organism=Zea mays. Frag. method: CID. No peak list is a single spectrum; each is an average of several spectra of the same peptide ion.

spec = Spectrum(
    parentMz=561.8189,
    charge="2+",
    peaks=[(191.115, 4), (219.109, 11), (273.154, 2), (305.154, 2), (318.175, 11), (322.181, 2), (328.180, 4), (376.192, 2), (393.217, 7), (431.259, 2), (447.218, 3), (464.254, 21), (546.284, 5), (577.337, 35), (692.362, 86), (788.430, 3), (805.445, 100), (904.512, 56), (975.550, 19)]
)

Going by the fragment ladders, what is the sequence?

Precursor at m/z 561.8189 and 2+, hence neutral mass 1121.623 Da.

y ladder, starting at 19.018 for water plus a proton, read from the C-terminus:
y2 322.181: +303.163 = perhaps F + R (order unknown)
y3 393.217: +71.036 = A
y4 464.254: +71.037 = A
y5 577.337: +113.083 = L/I
y6 692.362: +115.025 = D
y7 805.445: +113.083 = L/I
y8 904.512: +99.067 = V
y9 975.550: +71.038 = A
From the last y ion to the intact peptide (MH+): 147.08 = F

b ions, from the N-terminus, starting at a proton (1.007):
b2 219.109: +218.102 = perhaps A + F (order unknown)
b3 318.175: +99.066 = V
b4 431.259: +113.084 = L/I
b5 546.284: +115.025 = D

Putting the steps together: FAVLDLAA{303.163}. This is not a full sequence. I and L are not distinguished.

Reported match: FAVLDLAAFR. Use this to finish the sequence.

FR weighs 303.170, for the gap of 303.163.
The whole peptide comes to 1121.623 Da, against 1121.623 measured.

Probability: 99%
Identified fragments: y7 at 805.445, y6 at 692.362, y8 at 904.512, y5 at 577.337, y4 at 464.254, y9 at 975.550, b3 at 318.175, b2 at 219.109, y3 at 393.217, b5 at 546.284, internal-VLD at 328.180, a2 at 191.115, y2 at 322.181, y3-NH3 at 376.192, b4 at 431.259, y2-NH3 at 305.154